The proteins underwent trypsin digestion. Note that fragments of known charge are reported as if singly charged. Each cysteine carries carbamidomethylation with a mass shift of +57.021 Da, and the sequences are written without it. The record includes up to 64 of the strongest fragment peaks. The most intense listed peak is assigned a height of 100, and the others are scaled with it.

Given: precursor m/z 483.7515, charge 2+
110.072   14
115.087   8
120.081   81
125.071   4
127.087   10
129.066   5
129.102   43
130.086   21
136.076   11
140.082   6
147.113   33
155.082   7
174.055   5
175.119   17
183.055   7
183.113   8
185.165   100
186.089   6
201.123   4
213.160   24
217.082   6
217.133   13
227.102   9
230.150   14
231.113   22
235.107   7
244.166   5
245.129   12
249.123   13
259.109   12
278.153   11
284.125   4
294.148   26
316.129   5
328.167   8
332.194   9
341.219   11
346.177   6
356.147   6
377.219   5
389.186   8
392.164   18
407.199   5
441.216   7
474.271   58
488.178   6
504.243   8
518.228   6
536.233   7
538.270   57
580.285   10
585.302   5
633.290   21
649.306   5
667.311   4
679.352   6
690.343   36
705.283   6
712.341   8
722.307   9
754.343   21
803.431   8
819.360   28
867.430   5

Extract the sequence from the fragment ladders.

Precursor: m/z 483.7515; charge: 2+; neutral mass: 965.488 Da.

Series: y; read from: C-terminus; start: water plus a proton (19.018):
y1 147.113: +128.095 = K
y2 294.148: +147.035 = M(+15.99)
y3 441.216: +147.068 = F
y4 538.270: +97.054 = P
y5 667.311: +129.041 = E
y6 754.343: +87.032 = S
y7 867.430: +113.087 = L/I
From the end of the y ladder to the whole peptide (MH+): 99.07 = V

For the matched peptide, VLSEPFM[Oxidation]K, the calculated mass is 965.489 Da. Note that the steps do not separate L from I.

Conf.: almost certain
Matched peaks: 120.081 immonium F, 129.102 y1-H2O, 130.086 y1-NH3, 147.113 y1, 185.165 a2, 213.160 b2, 230.150 y2-CH4SO, 294.148 y2, 377.219 y3-CH4SO, 392.164 PFM[Oxidation] internal, 441.216 y3, 474.271 y4-CH4SO, 538.270 y4, 649.306 y5-H2O, 667.311 y5, 690.343 y6-CH4SO, 754.343 y6, 803.431 y7-CH4SO, 867.430 y7